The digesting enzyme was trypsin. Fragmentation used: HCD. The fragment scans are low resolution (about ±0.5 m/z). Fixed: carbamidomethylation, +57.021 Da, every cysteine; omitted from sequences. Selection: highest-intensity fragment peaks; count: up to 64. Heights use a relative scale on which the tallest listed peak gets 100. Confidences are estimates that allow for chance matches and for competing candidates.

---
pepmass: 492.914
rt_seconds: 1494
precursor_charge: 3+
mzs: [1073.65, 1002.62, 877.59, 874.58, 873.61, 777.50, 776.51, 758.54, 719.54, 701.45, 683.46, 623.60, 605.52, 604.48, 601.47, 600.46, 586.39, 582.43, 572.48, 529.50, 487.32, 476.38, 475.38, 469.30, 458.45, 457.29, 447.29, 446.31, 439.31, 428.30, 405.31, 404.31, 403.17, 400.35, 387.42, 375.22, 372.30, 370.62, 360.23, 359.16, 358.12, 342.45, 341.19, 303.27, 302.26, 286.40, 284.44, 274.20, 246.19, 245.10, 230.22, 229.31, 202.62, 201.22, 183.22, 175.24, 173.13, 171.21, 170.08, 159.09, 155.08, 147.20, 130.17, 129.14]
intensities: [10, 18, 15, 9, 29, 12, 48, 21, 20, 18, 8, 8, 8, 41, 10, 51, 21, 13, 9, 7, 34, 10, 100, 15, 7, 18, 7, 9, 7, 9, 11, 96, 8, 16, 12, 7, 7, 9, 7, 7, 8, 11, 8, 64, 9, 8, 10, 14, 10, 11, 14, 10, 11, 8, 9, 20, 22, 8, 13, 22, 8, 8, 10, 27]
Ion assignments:
y1: 175.24
y3: 303.27
y4: 404.31
y5: 475.38
y6: 604.48
y7: 719.54
y7^2: 360.23
y8: 776.51
y9: 877.59
y9^2: 439.31
b4: 400.35
b6: 600.46
b8: 758.54
b9: 873.61
b10: 1002.62
b11: 1073.65
y6-H2O: 586.39
b2-NH3: 183.22
b5-H2O: 469.30
b6-H2O: 582.43
b7-H2O: 683.46
b7-H2O^2: 342.45
b9-H2O^2: 428.30
a4: 372.30
a6: 572.48
b7 or y7-H2O: 701.45
y4 M+1: 405.31
y5 M+1: 476.38
b6 M+1: 601.47
y6 M+1: 605.52
y8 M+1: 777.50
b9 M+1: 874.58
Proposed sequence: KAAESLTGDEATGAR
Confidence in the match: 99%
Not ruled out: nothing close
Modifications: none | Chemical formula: C59H101N19O25 | Share of listed intensity explained: 66% | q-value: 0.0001 | Taxon: Deinococcus radiodurans | Measured neutral mass: 1475.720 Da | Order taken from the database: K1-E4, S5-L6, G13-A14